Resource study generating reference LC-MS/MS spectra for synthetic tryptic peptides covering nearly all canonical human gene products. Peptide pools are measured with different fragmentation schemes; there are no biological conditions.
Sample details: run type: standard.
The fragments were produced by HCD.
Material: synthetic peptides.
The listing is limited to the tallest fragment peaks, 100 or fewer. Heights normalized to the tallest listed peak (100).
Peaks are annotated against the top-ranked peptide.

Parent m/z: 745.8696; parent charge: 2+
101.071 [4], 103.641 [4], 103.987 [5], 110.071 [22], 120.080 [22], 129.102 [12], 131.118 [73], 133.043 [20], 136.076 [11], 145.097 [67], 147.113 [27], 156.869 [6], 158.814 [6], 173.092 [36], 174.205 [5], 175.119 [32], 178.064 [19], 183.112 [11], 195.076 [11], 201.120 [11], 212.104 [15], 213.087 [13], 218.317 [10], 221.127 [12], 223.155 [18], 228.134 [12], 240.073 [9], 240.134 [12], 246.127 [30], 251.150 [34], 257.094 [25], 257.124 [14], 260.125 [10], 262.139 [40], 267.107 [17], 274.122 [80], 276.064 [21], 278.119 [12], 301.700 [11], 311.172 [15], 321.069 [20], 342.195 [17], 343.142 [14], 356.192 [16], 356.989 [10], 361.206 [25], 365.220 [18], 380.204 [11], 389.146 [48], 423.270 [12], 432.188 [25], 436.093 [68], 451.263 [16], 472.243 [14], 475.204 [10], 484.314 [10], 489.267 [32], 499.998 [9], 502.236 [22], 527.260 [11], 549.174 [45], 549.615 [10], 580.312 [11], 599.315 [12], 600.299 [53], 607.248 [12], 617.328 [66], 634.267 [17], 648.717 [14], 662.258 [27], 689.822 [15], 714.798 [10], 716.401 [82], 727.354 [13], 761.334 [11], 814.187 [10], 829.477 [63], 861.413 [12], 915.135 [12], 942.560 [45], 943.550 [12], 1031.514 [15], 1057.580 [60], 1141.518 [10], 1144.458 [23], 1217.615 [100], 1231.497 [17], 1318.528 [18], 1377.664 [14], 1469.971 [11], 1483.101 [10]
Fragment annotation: 147.11 y1+; 262.14 y2+; 361.21 y3+; 489.27 y4+; 617.33 y5+; 716.40 y6+; 829.48 y7+; 942.56 y8+; 1057.58 y9+; 1217.62 y10+; 1377.66 y11+; 274.12 b2+; 549.17 b4+; 662.26 b5+; 129.10 y1-H2O+; 472.24 y4-NH3+; 599.32 y5-H2O+; 600.30 y5-NH3+; 246.13 a2+; 634.27 a5+; 356.19 int(VQQ); 389.15 int(C[+57.0215]DL); 436.09 int(C[+57.0215]C[+57.0215]D); 502.24 int(C[+57.0215]DLL); 101.07 Q immonium; 133.04 C(cam) immonium
Possible peptides:
- LC[+57.0215]C[+57.0215]DLLVQQVDK 0.99
Calculated mass: 1489.7269 Da | Error: -1.5 ppm | Intensity explained: 50% | Order not fixed by the main ion series: none